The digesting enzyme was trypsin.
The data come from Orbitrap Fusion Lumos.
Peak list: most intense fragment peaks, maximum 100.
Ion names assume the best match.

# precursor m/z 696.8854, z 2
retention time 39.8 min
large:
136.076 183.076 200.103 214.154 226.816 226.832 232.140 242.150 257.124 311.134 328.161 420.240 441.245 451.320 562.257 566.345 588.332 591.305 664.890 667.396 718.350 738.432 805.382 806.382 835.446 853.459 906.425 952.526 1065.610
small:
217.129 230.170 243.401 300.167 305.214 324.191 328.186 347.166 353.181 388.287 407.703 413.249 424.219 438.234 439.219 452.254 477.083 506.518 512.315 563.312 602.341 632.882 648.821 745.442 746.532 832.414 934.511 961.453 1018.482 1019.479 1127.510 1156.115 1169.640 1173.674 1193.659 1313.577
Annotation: 451.320 is y1 +K(tmtpro), 566.345 is y2 +D, 667.396 is y3 +T, 738.432 is y4 +A, 853.459 is y5 +D, 952.526 is y6 +V, 1065.610 is y7 +I, 1193.659 is y8 +Q, 200.103 is b2 +AQ, 328.161 is b3 +Q, 441.245 is b4 +I, 835.446 is y5-18, 934.511 is y6-18, 588.332 is y8-18^2+, 183.076 is b2-17, 311.134 is b3-17, 424.219 is b4-17, 300.167 is a3, 413.249 is a4, 214.154 is internal QI-28, 242.150 is internal QI, 257.124 is internal QQ, 328.186 is internal IVD, 305.214 is whole tag
Plausible peptides: {"AQQIVDATDK(tmtpro)": 0.99}
Modifications: a TMTpro tag on K10
Calculated monoisotopic mass: 1391.7581 Da
Share of listed intensity explained: 64%
Bonds covered: 8 of 9